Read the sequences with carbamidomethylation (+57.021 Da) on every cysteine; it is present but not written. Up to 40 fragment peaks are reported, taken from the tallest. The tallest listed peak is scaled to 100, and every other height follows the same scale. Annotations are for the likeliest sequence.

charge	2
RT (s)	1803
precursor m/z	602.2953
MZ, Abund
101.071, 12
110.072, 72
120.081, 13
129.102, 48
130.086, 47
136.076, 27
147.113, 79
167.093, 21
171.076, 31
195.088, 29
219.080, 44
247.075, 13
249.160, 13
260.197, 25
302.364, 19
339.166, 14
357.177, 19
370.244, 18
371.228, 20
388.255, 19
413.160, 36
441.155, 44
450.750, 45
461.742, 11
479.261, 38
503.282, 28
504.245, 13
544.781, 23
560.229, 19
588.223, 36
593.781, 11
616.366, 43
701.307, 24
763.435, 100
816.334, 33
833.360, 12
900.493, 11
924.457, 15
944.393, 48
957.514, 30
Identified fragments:
| m/z | ion |
|---|---|
| 147.113 | y1 |
| 260.197 | y2 |
| 388.255 | y3 |
| 503.282 | y4 |
| 616.366 | y5 |
| 763.435 | y6 |
| 900.493 | y7 |
| 450.750 | y7^2 |
| 957.514 | y8 |
| 479.261 | y8^2 |
| 544.781 | y9^2 |
| 247.075 | b2 |
| 441.155 | b4 |
| 588.223 | b5 |
| 701.307 | b6 |
| 816.334 | b7 |
| 944.393 | b8 |
| 129.102 | y1-H2O |
| 130.086 | y1-NH3 |
| 370.244 | y3-H2O |
| 371.228 | y3-NH3 |
| 219.080 | a2 |
| 413.160 | a4 |
| 560.229 | a5 |
| 593.781 | prec-NH3^2 |
| 167.093 | internal GH-CO |
| 195.088 | internal GH |
| 357.177 | internal IDQ |
| 504.245 | internal FIDQ |
| 101.071 | Q immonium |
| 110.072 | H immonium |
| 120.081 | F immonium |
Interpretation: DMGHFIDQIK (confidence 99%)
Intensity explained: 88%
Bonds covered: 9 of 9
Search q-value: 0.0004
Observed mass: 1202.576 Da

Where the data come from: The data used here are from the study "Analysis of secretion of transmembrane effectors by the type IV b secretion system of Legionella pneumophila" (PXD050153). This sample is of Legionella pneumophila origin. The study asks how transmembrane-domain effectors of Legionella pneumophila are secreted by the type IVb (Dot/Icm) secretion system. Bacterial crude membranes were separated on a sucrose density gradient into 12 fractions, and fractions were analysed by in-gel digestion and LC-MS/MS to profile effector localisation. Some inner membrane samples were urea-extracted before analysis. The peptides come from proteins digested with trypsin. Peptides were fragmented with HCD and the spectra were recorded on Q Exactive.